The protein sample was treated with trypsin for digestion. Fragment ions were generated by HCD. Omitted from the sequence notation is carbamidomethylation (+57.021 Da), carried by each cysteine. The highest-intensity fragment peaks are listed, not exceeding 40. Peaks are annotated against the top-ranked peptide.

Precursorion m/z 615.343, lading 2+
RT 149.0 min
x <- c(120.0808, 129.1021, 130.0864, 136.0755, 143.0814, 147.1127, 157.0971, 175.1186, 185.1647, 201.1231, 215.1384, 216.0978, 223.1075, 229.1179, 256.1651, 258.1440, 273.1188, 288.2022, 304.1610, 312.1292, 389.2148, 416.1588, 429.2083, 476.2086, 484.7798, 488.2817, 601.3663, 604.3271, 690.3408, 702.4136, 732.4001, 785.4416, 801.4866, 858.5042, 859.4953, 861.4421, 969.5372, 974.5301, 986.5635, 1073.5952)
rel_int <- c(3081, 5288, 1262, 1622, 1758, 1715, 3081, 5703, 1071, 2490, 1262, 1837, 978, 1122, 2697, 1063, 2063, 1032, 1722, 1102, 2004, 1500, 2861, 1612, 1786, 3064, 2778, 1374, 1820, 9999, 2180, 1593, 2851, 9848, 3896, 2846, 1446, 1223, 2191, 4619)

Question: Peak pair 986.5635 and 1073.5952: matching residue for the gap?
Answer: The separation is 87.0317, consistent with serine (S) at residue mass 87.0320.

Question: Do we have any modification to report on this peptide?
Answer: Yes, it carries carbamylation on the N-terminus.

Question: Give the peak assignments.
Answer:
175.12: y1 +R
389.21: y3 +VD
488.28: y4 +V
601.37: y5 +L
702.41: y6 +T
801.49: y7 +V
858.50: y8 +G
986.56: y9 +Q
1073.60: y10 +S
157.10: b1 +(carb)-L
429.21: b4 +SQG
273.12: y2-NH3
969.54: y9-NH3
484.78: y9-H2O++
129.10: a1
201.12: int. VT
215.14: int. TL
216.10: int. SQ
258.14: int. GVT

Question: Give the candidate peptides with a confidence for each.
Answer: (carb)-LSQGVTLVVDR
Reliability: 0.99

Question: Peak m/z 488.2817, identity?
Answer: The ion at m/z 488.2817 is y4, corresponding to the last 4 residues (VVDR), charge 1+.

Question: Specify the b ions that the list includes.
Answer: b1 and b4.

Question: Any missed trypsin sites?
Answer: No site was missed.

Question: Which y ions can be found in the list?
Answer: y1, y3, y4, y5, y6, y7, y8, y9 and y10.